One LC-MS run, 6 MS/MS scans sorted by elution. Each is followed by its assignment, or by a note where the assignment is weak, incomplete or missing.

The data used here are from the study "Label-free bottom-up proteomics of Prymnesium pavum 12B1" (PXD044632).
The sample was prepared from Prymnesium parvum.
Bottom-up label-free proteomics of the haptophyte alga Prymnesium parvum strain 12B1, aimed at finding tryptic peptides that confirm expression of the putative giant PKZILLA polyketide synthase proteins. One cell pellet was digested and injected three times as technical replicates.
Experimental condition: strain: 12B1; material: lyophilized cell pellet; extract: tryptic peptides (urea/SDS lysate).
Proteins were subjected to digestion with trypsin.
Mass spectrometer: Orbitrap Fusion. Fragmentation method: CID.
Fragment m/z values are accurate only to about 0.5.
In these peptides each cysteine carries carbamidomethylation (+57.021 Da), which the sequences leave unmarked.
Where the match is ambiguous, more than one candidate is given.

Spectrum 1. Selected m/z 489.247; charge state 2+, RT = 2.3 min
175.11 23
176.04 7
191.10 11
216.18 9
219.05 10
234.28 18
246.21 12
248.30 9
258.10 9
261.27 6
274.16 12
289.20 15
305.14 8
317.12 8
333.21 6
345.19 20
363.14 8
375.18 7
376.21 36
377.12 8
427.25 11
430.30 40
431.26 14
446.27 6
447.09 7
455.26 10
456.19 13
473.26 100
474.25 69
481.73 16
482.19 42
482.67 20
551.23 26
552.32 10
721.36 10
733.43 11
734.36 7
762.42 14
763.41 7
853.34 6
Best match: no confident match

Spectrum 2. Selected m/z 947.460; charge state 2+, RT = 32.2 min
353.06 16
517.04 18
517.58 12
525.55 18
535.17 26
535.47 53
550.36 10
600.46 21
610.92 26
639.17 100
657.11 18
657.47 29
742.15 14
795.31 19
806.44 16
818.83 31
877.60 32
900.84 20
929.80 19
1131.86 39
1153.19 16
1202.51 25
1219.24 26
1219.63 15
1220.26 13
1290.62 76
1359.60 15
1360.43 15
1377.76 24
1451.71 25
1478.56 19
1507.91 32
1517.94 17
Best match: not identified

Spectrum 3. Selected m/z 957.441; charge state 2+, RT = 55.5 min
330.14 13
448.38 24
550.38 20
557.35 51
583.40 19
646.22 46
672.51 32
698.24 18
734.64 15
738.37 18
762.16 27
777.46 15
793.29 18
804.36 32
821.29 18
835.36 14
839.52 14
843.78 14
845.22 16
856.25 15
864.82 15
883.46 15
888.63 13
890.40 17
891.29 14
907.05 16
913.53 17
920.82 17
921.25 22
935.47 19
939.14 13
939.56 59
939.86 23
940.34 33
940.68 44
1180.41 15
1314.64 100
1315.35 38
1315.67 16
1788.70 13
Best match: INGDAEPDLNASAPSTEGR
Confidence: tentative
Other candidates: none
Interpreted peaks: b6-17 583.40; y6 646.22; y8 804.36; y17(2+) 843.78; b12-17 1180.41; y13 1314.64

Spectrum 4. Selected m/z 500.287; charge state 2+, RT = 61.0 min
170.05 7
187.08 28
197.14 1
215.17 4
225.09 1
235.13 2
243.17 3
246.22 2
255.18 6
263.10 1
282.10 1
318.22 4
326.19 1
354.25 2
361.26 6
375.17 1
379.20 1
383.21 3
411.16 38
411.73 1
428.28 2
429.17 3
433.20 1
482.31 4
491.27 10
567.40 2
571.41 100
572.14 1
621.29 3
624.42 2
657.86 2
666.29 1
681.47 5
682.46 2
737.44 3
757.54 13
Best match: EIGEPITIK
Confidence: leaning
Other candidates: none
Interpreted peaks: a2 215.17; y3 361.26; b4-18 411.16; b4 429.17; precursor-18(2+) 491.27; y5 571.41; b6-18 621.29; y7 757.54

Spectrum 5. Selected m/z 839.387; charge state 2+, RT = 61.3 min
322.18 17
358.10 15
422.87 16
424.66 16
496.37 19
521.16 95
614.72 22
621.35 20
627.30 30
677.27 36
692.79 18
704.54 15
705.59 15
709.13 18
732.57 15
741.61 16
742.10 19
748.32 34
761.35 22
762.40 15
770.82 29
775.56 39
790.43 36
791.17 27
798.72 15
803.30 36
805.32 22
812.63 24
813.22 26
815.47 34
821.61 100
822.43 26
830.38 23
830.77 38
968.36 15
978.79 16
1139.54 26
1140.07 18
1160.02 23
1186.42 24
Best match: ELLEDDTNAGVGAAM[Oxidation]R
Confidence: leaning
Other candidates: none
Interpreted peaks: y2 322.18; y5 521.16; y7 677.27; y8 748.32; precursor-18(2+) 830.77; b11-18 1139.54

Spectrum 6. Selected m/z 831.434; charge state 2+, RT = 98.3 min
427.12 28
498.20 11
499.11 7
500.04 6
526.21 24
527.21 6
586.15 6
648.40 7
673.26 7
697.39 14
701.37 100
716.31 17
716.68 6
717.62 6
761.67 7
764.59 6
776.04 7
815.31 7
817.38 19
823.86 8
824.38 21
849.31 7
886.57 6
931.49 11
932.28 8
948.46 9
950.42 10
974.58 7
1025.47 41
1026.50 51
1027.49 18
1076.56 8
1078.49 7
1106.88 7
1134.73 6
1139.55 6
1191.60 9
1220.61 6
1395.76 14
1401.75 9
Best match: no peptide assigned